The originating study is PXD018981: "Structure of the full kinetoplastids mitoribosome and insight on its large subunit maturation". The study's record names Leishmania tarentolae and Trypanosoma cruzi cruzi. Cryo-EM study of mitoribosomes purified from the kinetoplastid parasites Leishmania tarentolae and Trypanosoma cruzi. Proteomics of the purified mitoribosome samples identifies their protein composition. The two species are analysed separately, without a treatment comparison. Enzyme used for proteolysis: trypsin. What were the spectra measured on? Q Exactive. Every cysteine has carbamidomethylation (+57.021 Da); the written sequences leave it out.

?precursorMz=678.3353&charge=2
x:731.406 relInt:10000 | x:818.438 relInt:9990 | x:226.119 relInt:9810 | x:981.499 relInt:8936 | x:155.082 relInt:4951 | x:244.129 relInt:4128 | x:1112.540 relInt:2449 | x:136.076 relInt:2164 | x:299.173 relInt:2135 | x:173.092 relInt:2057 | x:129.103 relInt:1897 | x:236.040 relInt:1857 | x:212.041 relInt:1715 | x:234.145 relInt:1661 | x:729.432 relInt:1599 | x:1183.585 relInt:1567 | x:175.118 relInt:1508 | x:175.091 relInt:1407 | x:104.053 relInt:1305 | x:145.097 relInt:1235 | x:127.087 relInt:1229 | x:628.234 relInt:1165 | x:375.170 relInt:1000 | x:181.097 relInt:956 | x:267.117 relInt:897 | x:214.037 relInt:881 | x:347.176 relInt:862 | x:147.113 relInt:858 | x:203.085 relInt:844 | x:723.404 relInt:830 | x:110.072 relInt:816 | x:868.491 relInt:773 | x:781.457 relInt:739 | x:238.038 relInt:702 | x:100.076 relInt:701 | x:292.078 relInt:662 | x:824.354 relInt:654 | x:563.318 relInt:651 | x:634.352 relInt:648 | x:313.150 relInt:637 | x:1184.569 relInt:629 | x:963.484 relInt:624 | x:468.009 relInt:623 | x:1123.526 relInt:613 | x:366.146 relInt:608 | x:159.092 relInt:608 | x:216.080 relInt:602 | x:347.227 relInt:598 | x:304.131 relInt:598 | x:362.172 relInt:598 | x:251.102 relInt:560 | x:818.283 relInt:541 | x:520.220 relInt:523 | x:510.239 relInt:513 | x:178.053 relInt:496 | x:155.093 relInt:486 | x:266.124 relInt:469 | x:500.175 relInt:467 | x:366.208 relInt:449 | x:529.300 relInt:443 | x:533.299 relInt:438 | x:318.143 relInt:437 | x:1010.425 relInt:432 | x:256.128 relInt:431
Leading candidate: ATAMYSPASTSLR
Match confidence: 99%
Also possible: n/a
Backbone bonds with an ion: 8 of 12
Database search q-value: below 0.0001
From protein: Unspecified product (LtaPh_3101100, A0A640KNS9)
Residues: 40-52
Observed mass: 1354.656 Da
Residues whose order the peaks leave open: A1-T2, S9-L12
Explained peaks:
| m/z | ion |
|---|---|
| 104.053 | immonium M |
| 136.076 | immonium Y |
| 145.097 | a2+ |
| 155.082 | b2-H2O+ |
| 173.092 | b2+ |
| 175.091 | internal AM-CO |
| 175.118 | y1+ |
| 203.085 | internal AM |
| 226.119 | b3-H2O+ |
| 244.129 | b3+ |
| 251.102 | internal YS |
| 256.128 | internal SPA |
| 304.131 | internal TAM |
| 347.176 | a4+ |
| 366.146 | internal AMY |
| 366.208 | y7++ |
| 375.170 | b4+ |
| 520.220 | b5-H2O+ |
| 563.318 | y5+ |
| 634.352 | y6+ |
| 731.406 | y7+ |
| 818.438 | y8+ |
| 963.484 | y9-H2O+ |
| 981.499 | y9+ |
| 1112.540 | y10+ |
| 1183.585 | y11+ |
Probable co-eluting peptide: CMAHQPVWLSK, 2+, precursor 678.83. Ions: y1+ 147.113, y2+ 234.145, b2+ 292.078, y3+ 347.227, b4+ 500.175, b5+ 628.234, y6+ 729.432, b7+ 824.354, b9+ 1123.526